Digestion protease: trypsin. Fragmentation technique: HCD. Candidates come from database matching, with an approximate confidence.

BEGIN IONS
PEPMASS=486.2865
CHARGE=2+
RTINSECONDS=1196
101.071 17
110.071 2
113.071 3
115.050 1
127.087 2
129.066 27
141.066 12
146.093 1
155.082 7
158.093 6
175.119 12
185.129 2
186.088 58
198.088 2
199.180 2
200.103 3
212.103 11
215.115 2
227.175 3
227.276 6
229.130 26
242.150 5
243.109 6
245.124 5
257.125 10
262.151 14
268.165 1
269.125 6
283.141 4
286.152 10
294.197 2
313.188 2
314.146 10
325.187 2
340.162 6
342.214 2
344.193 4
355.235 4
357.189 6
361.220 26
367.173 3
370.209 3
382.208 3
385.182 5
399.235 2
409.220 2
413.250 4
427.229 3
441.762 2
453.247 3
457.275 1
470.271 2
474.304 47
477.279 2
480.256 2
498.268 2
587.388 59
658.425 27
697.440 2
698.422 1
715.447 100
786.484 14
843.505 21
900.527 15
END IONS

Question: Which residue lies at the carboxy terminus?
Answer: Arginine, symbol R.

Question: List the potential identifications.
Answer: AGGAGALLVSR
Match probability: 99%

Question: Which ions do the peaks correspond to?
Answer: 715.447 -> y7; 587.388 -> y5; 186.088 -> b3; 474.304 -> y4; 658.425 -> y6; 129.066 -> b2; 229.130 -> a4; 361.220 -> y3; 843.505 -> y9; 101.071 -> a2; 900.527 -> y10; 786.484 -> y8; 262.151 -> y2; 175.119 -> y1; 257.125 -> b4; 286.152 -> a5; 314.146 -> b5; 243.109 -> int GGAG; 158.093 -> a3; 357.189 -> a6; 245.124 -> y2-NH3; 385.182 -> b6; 242.150 -> int GAL; 355.235 -> int GALL; 413.250 -> y9-H2O++; 344.193 -> y3-NH3; 367.173 -> b6-H2O; 227.175 -> int LL; 200.103 -> int AGA; 480.256 -> b7-H2O; 470.271 -> a7; 441.762 -> y10-H2O++; 498.268 -> b7; 477.279 -> precursor-H2O++; 313.188 -> int AGAL; 185.129 -> int AL; 199.180 -> int LL-CO; 697.440 -> y7-H2O; 294.197 -> y5++; 698.422 -> y7-NH3; 457.275 -> y4-NH3; 115.050 -> int GG

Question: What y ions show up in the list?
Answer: y1, y2, y3, y4, y5, y6, y7, y8, y9 and y10.